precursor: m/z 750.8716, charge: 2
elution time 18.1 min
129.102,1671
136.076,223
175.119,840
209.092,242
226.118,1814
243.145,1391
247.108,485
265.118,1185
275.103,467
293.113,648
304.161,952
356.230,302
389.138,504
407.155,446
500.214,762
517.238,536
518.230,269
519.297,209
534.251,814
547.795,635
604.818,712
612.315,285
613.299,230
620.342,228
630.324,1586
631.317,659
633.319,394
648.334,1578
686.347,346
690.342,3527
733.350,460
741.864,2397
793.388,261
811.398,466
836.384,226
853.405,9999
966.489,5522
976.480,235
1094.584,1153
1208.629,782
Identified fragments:
- 175.119: y1
- 304.161: y2
- 534.251: y4
- 633.319: y5
- 690.342: y6
- 853.405: y7
- 966.489: y8
- 1094.584: y9
- 547.795: y9^2
- 1208.629: y10
- 604.818: y10^2
- 686.347: y11^2
- 293.113: b2
- 407.155: b3
- 648.334: b5
- 811.398: b6
- 836.384: y7-NH3
- 275.103: b2-H2O
- 517.238: b4-H2O
- 518.230: b4-NH3
- 630.324: b5-H2O
- 793.388: b6-H2O
- 265.118: a2
- 620.342: a5
- 741.864: precursor-H2O^2
- 243.145: int NK
- 356.230: int NKI
- 136.076: immonium Y
Candidate: EYNKIYGVTEER (prob. 0.99)
Modifications: none; Calculated mass: 1499.7256 Da; Precursor error: +2.0 ppm; Explained intensity: 83%; Bonds covered: 10 of 11; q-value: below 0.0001; From protein: Aspartate carbamoyltransferase catalytic subunit (pyrB, B2ULR3)

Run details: Taxonomy: Akkermansia muciniphila ATCC BAA-835. Sample conditions: strain: MucT (ATCC BAA-835); material: cells; medium: basal medium; treatment: vehicle control; time: 21 h. The proteins underwent trypsin digestion. The mass spectrometer used was Orbitrap Exploris 480, with HCD as the fragmentation method.